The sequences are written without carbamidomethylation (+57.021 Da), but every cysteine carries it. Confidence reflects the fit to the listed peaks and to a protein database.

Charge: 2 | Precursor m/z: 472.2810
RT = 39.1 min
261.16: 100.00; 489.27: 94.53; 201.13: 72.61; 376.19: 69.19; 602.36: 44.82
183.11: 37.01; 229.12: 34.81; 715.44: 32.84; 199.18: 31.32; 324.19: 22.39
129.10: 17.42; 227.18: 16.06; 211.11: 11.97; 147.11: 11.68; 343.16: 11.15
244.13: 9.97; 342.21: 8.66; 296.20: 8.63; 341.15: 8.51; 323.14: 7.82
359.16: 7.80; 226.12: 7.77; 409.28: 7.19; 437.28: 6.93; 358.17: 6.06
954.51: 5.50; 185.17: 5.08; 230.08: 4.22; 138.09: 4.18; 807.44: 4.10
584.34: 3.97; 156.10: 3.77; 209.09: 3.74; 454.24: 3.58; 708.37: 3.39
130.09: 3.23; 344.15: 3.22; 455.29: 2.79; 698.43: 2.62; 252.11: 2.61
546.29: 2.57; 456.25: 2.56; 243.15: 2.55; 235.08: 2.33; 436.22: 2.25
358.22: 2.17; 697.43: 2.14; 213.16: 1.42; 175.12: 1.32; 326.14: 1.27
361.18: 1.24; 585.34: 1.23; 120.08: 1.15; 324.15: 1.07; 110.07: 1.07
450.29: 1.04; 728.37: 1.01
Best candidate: EVIILN[Deamidated]NK (confidence 99%)
Mods: deamidation on N6 | Calculated mass: 942.5386 Da | Precursor mass error: +9.4 ppm | Bonds covered: 6 of 7 | Taxon: Homo sapiens | Precursor neutral mass: 942.547 Da | Order not fixed by the main ion series: E1-V2
Annotated peaks:
147.11 → y1
261.16 → y2
376.19 → y3
489.27 → y4
602.36 → y5
715.44 → y6
358.22 → y6 2+
229.12 → b2
342.21 → b3
455.29 → b4
129.10 → y1-H2O
130.09 → y1-NH3
243.15 → y2-H2O
244.13 → y2-NH3
358.17 → y3-H2O
359.16 → y3-NH3
211.11 → b2-H2O
324.19 → b3-H2O
437.28 → b4-H2O
201.13 → a2
185.17 → int(VI-CO)
199.18 → int(II-CO)
213.16 → int(VI)
227.18 → int(II)
230.08 → int(N[Deamidated]N)
343.16 → int(LN[Deamidated]N)
456.25 → int(ILN[Deamidated]N)

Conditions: The sample was taken from Homo sapiens. The proteins had been digested by trypsin. Precursors were fragmented using HCD.